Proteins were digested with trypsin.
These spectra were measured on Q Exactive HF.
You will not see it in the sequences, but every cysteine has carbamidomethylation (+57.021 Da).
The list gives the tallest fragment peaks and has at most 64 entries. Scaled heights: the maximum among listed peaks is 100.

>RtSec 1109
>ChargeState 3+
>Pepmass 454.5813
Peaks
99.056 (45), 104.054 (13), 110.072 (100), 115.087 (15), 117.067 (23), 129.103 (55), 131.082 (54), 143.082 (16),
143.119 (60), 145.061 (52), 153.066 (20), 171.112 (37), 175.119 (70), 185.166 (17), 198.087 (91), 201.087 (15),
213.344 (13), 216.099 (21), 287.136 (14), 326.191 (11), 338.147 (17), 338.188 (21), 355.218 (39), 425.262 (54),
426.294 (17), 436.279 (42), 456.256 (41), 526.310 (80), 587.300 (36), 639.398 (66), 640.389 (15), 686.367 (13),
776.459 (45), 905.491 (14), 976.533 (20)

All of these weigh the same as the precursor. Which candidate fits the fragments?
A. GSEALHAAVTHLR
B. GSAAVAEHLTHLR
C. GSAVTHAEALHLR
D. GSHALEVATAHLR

Candidate B. Ion types: b and y; matched: 4 for A, 10 for B, 4 for C and 3 for D.

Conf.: 0.99
Peak labels:
175.119: y1 +R
425.262: y3 +HL
526.310: y4 +T
639.398: y5 +L
776.459: y6 +H
905.491: y7 +E
976.533: y8 +A
145.061: b2 +GS
216.099: b3 +A
287.136: b4 +A
198.087: b3-H2O
117.067: a2
115.087: internal AA-CO
143.082: internal AA
143.119: internal AV-CO
171.112: internal AV
201.087: internal AE
338.147: internal AEH
110.072: imm H